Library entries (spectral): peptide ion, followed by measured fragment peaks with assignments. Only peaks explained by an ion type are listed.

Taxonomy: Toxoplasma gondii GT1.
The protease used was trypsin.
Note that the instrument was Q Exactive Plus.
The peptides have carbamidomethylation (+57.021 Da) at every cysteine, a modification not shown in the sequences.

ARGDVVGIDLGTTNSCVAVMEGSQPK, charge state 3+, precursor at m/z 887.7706
244.1649	54 "y2+",
286.1398	8 "int. GID",
355.1977	9 "y3-NH3+",
400.1923	9 "b4+",
442.2364	10 "b9++",
499.2615	21 "b5+",
516.2788	41 "y5+",
598.3291	33 "b6+",
645.3181	34 "y6+",
655.3549	21 "b7+",
728.8765	7 "b15++",
740.4402	18 "a8+",
759.3192	6 "y7-NH3+",
768.4373	48 "b8+",
776.3574	100 "y7+",
875.4308	48 "y8+",
883.4653	70 "b9+",
946.4670	73 "y9+",
996.5435	25 "b10+",
1045.5380	25 "y10+",
1053.5680	29 "b11+",
1154.6117	8 "b12+",
1205.5592	25 "y11+",
1255.6582	7 "b13+",
1292.5823	20 "y12+",
1507.6759	7 "y14+"
Posterior probability: 0.99

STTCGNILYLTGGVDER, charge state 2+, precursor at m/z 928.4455
175.1190	10 "y1+",
272.1221	6 "b3-H2O+",
304.1606	52 "y2+",
332.1026	10 "int. CGN",
419.1869	10 "y3+",
632.2985	39 "y6+",
717.2825	6 "b7-NH3+",
733.3464	73 "y7+",
734.3199	9 "b7+",
846.4261	73 "y8+",
1009.4911	99 "y9+",
1122.5785	100 "y10+",
1235.6549	9 "y11+",
1349.7152	10 "y12+",
1406.7166	26 "y13+",
1566.7444	8 "y14+"
Posterior probability: 0.99

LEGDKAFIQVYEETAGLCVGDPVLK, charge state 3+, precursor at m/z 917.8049
197.1280	9 "int. PV",
243.1336	7 "b2+",
260.1956	15 "y2+",
293.1122	13 "int. YE",
456.3159	100 "y4+",
614.3137	9 "b6+",
628.3672	40 "y6+",
727.4368	33 "y7+",
761.3885	9 "b7+",
874.4692	15 "b8+",
887.4658	41 "y8+",
1000.5427	15 "y9+",
1002.5257	27 "b9+",
1057.5725	64 "y10+",
1101.5922	34 "b10+",
1128.6039	17 "y11+",
1229.6503	10 "y12+",
1358.6913	10 "y13+"
Posterior probability: 0.99